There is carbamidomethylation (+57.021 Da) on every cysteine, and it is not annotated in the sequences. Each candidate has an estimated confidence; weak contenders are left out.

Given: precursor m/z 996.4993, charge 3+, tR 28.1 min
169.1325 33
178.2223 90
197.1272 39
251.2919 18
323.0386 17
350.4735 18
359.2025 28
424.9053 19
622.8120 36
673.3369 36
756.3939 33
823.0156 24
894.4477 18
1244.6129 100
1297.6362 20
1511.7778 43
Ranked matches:
#1 VPAGEKPPADAPSGAMPVAPTQTQSAATPSR (tentative, 60%)
Fragment matches: a2 = 169.1325 | b2 = 197.1272 | y3 = 359.2025 | y12(2+) = 622.8120 | b15(2+) = 673.3369 | y15(2+) = 756.3939 | y12 = 1244.6129 | y13-H2O = 1297.6362 | y15 = 1511.7778

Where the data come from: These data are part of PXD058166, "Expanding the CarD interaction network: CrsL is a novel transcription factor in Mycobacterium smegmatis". Source organism: Mycolicibacterium smegmatis. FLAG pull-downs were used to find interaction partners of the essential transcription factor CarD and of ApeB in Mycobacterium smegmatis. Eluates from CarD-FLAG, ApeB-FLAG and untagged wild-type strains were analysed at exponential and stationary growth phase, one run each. Anti-FLAG M2 resin immunoprecipitation from lysates, elution with 3x FLAG peptide, tryptic digestion; nanoLC on Acclaim PepMap100 50 cm column coupled to Orbitrap Fusion Lumos, label-free. The sample: material: cells; genotype: CarD-FLAG; treatment: anhydrotetracycline induction; dose: 1 ng/mL anhydrotetracycline; time: stationary phase (24 h); medium: Middlebrook 7H9 with 0.2% glycerol and 0.05% Tween 80; extract: anti-FLAG immunoprecipitation eluate. Enzymatic digestion was performed using trypsin. Instrument = Orbitrap Fusion Lumos; fragmentation = HCD.